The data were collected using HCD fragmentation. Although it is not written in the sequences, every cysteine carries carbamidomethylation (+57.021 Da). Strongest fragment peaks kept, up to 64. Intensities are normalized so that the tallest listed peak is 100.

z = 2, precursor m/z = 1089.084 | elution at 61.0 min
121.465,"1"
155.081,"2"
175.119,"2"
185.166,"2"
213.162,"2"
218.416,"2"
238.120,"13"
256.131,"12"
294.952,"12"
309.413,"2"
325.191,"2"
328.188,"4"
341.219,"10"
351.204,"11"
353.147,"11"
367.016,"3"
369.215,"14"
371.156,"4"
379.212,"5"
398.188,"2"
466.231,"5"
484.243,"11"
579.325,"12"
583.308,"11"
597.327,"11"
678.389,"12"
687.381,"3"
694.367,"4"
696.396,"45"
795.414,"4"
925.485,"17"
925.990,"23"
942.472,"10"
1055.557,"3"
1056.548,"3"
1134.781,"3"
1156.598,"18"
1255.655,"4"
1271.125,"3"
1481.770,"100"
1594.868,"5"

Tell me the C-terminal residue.
Arginine, i.e. R.

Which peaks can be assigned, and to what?
175.119 = y1 +R; 379.212 = y3 +GF; 579.325 = y5 +TV; 795.414 = y7 +TD; 942.472 = y8 +F; 1055.557 = y9 +L; 1156.598 = y10 +T; 1255.655 = y11 +V; 1481.770 = y13 +PE; 1594.868 = y14 +L; 925.485 = y17^2+ +PGT; 213.162 = b2 +LV; 328.188 = b3 +D; 583.308 = b6 +PGT; 696.396 = b7 +L; 678.389 = b7-18; 185.166 = a2; 155.081 = int(PG); 238.120 = int(PGT-18); 256.131 = int(PGT); 369.215 = int(PGTL); 371.156 = int(DPGT); 925.990 = y17^2+ M+1

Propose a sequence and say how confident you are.
LVDPGTLPEVTLFTDTVGFR (99%)